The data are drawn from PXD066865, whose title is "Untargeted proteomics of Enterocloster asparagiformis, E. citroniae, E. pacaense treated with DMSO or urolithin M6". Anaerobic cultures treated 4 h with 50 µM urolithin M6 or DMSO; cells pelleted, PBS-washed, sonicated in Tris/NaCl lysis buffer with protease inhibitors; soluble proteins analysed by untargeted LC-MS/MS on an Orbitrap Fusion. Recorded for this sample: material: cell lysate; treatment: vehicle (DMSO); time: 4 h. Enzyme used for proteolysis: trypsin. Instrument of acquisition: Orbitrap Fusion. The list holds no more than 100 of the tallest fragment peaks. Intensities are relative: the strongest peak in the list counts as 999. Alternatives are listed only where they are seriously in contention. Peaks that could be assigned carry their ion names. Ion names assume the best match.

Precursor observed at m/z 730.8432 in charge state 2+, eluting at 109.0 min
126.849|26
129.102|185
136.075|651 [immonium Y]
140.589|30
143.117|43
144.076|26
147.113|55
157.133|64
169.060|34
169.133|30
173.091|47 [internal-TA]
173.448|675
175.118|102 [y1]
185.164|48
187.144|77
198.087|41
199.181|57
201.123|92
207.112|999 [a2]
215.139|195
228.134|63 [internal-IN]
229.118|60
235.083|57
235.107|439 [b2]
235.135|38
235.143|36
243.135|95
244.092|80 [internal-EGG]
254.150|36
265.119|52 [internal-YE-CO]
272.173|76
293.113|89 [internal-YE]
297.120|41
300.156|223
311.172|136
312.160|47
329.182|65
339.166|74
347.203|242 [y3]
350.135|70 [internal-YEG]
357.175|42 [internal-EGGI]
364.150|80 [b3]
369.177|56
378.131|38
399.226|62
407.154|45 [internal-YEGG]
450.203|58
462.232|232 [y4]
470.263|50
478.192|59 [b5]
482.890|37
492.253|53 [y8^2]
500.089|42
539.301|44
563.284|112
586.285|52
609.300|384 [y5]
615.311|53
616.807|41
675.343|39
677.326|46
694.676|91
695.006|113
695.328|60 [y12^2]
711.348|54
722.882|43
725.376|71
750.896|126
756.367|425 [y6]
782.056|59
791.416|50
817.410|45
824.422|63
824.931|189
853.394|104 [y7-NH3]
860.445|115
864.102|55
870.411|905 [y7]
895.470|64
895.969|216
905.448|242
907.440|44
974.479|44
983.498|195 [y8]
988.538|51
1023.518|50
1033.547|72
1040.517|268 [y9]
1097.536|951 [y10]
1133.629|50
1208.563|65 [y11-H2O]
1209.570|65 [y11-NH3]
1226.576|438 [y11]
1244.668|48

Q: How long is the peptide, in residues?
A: The peptide has 13 residues.

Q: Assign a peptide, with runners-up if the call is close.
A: AYEGGINFFDTAR
Estimated confidence: firm

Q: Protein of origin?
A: Aldo/keto reductase-like oxidoreductase (ABID13_000593, A0ABV2FSS6, Enterocloster citroniae), residues 38 to 50; number of other genes with the same peptide: 1.

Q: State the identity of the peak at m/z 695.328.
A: What appears at m/z 695.328 is y12^2, namely the last 12 residues (YEGGINFFDTAR), charge 2+.

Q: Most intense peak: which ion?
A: m/z 207.112, ion a2, the first 2 residues (AY), charge 1+, minus CO.